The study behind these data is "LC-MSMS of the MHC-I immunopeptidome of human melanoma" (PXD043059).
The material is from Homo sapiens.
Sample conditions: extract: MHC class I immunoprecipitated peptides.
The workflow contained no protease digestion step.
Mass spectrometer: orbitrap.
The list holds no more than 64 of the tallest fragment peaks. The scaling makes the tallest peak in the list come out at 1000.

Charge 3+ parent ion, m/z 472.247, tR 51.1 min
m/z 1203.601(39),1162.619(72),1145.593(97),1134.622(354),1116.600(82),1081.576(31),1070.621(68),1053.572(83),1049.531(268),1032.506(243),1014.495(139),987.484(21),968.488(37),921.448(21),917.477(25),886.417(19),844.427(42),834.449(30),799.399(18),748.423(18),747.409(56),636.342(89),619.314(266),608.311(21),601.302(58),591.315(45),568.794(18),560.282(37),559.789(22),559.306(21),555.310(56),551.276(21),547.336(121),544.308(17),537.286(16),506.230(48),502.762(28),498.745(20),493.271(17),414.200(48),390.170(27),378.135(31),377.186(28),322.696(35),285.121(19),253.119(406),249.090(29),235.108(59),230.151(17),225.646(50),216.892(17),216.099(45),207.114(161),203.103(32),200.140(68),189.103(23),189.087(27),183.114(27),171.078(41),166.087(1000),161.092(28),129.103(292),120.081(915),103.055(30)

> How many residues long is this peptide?
12 residues long.

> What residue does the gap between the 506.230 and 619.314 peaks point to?
A gap of 113.084 fits leucine or isoleucine (L/I), residue mass 113.084.

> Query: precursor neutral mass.
1413.719 Da, i.e. (m/z − 1.00728) × 3.

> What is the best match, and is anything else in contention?
KTM(+15.99)ELKSTNISF - high, 99%

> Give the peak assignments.
120.081: F immonium; 161.092: internal ST-CO; 166.087: y1+; 171.078: internal ST-H2O; 189.087: internal ST; 216.099: internal TN; 230.151: b2+; 235.108: y2-H2O+; 249.090: internal TM(+15.99); 253.119: y2+; 377.186: b3+; 378.135: internal TM(+15.99)E; 390.170: internal M(+15.99)EL; 506.230: b4+; 591.315: a5+; 601.302: b5-H2O+; 619.314: b5+; 747.409: b6+; 834.449: b7+; 917.477: b8-H2O+; 1032.506: b9-NH3+; 1049.531: b9+; 1134.622: a10+; 1145.593: b10-NH3+; 1162.619: b10+

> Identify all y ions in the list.
y1 and y2.